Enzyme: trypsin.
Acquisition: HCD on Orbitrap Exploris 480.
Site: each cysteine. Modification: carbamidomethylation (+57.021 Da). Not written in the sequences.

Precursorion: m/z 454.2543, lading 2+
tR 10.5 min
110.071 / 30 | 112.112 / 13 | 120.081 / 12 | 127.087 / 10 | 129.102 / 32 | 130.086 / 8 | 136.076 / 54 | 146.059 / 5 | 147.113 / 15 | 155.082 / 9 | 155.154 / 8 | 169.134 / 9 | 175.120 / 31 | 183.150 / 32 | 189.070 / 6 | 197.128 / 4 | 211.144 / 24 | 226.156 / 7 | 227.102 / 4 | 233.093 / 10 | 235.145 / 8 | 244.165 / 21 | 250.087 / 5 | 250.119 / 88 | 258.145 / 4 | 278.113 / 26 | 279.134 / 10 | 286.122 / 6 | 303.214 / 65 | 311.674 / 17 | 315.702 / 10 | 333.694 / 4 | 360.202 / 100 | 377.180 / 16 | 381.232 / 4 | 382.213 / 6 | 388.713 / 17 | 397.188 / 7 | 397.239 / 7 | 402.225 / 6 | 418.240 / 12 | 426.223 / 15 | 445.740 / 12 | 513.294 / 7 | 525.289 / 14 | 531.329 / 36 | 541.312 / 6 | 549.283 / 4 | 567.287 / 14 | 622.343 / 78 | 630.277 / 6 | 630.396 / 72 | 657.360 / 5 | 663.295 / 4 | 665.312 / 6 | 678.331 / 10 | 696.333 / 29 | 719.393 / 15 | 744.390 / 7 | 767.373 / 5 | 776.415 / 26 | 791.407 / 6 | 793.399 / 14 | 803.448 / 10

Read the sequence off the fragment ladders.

The uncharged mass of the precursor at m/z 454.2543 (2+) is 906.494 Da.

y ladder from the C-terminus, baseline water + proton = 19.018:
y1 175.120: +156.102 = R
y2 303.214: +128.094 = K
y3 418.240: +115.026 = D
y4 531.329: +113.089 = L/I
y5 630.396: +99.067 = V
Last y ion to whole peptide (MH+): 277.11 = a gap, perhaps N + Y

Beginning at a proton (1.007), read the b ions from the N-terminus:
b2 278.113: +277.106 = a gap, perhaps N + Y
b3 377.180: +99.067 = V

The steps fix <gap 277.106>VLDKR, where a mass stands for residues that they leave open. Mass does not tell L from I, so L stands for either.

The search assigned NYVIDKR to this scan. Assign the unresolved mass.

277.106: NY, 277.106 by calculation
Total: 906.492 Da calculated, 906.494 Da from the precursor.

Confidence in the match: 99%
Interpreted peaks: a2 (250.119), y5 (630.396), y2 (303.214), immonium Y (136.076), y4 (531.329), y1 (175.120), b2 (278.113), y6-NH3 (776.415), y6-NH3²⁺ (388.713), b3 (377.180), parent-NH3²⁺ (445.740), y3 (418.240), y5²⁺ (315.702), y6²⁺ (397.239)
Likely co-fragmented peptide: MGPPVGGHR [z=2] - b2 (189.070), b3 (286.122), y4 (426.223), y5 (525.289), y6 (622.343), y7 (719.393)